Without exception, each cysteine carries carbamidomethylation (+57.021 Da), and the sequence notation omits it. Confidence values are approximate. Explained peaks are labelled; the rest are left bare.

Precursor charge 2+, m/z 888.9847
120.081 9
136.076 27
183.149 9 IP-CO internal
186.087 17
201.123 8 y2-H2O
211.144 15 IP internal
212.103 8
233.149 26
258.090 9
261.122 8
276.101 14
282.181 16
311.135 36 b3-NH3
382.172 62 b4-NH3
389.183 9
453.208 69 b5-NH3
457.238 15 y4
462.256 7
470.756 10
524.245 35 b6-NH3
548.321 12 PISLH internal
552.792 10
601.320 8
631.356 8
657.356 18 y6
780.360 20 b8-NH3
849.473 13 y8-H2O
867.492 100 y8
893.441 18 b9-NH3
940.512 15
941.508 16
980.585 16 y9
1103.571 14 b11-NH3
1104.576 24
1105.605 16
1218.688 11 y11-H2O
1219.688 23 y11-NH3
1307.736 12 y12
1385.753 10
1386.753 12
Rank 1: QQAAAAQQIPISLHTSL (fairly confident, 90%)
Modifications: none
Error: +1.0 ppm
Explained intensity: 64%
Cleavages seen: 5 of 16
Protein match: Protein PRRC2B (PRRC2B, Q5JSZ5)
Measured neutral mass: 1775.955 Da
Order not fixed by the main ion series: Q1-A5, A6-Q8, P10-I11, S12-L13, H14-L17

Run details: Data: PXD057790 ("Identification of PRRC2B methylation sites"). Sample: Homo sapiens. The sample: strain: HEK 293T; extract: chymotrypsin digest. The proteins were cleaved with chymotrypsin. Recorded with HCD fragmentation (instrument: Q Exactive).